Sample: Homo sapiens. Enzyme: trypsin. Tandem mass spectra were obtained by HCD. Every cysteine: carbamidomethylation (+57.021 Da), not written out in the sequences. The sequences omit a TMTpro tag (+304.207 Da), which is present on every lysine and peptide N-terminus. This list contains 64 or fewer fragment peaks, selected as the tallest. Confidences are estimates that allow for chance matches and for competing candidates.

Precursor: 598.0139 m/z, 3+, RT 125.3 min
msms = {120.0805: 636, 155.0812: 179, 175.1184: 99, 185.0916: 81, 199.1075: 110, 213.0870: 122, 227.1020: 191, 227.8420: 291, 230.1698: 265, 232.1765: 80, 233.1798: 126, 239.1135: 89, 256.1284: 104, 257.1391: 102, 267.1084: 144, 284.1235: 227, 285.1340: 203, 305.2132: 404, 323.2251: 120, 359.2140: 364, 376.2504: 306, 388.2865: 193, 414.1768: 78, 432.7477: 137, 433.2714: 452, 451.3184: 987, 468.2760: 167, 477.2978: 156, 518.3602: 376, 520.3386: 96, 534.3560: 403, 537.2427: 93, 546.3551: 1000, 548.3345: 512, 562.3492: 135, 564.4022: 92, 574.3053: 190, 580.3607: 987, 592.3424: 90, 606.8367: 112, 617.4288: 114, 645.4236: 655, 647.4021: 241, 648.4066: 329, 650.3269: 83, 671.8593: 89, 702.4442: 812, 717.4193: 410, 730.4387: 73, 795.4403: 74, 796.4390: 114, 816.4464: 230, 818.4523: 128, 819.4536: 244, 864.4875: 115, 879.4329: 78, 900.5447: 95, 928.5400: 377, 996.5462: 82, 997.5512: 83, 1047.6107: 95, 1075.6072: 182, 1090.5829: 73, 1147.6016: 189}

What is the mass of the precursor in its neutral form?
Neutral mass: 1791.020 Da; formula: (m/z − 1.00728) × 3.

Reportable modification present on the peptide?
No, none.

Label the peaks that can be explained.
451.32 (y1 +K); 580.36 (y2 +E); 717.42 (y3 +H); 359.21 (y3^2); 864.49 (y4 +F); 432.75 (y4^2); 1090.58 (y6 +PE); 1147.60 (y7 +G); 574.31 (y7^2); 376.25 (b1 +A); 433.27 (b2 +G); 546.36 (b3 +L); 645.42 (b4 +V); 702.44 (b5 +G); 928.54 (b7 +PE); 1075.61 (b8 +F); 606.84 (b9^2 +H); 562.35 (y2-H2O); 518.36 (a3); 617.43 (a4); 900.54 (a7); 1047.61 (a8); 155.08 (internal GP); 199.11 (internal PE-CO); 227.10 (internal PE); 239.11 (internal HE-CO); 257.14 (internal FH-CO); 267.11 (internal HE); 284.12 (internal GPE); 285.13 (internal FH); 414.18 (internal EFH); 120.08 (imm F); 305.21 (tag ion)

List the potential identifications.
1. AGLVGPEFHEK: 99%

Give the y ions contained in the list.
y1, y2, y3, y4, y6 and y7.

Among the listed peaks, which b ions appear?
b1, b2, b3, b4, b5, b7, b8 and b9.

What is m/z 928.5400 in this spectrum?
m/z 928.5400 corresponds to b7, i.e. the first 7 residues (AGLVGPE), charge 1+.

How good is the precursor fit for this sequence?
Since the calculated m/z is 598.0131, the error works out to +1.3 ppm.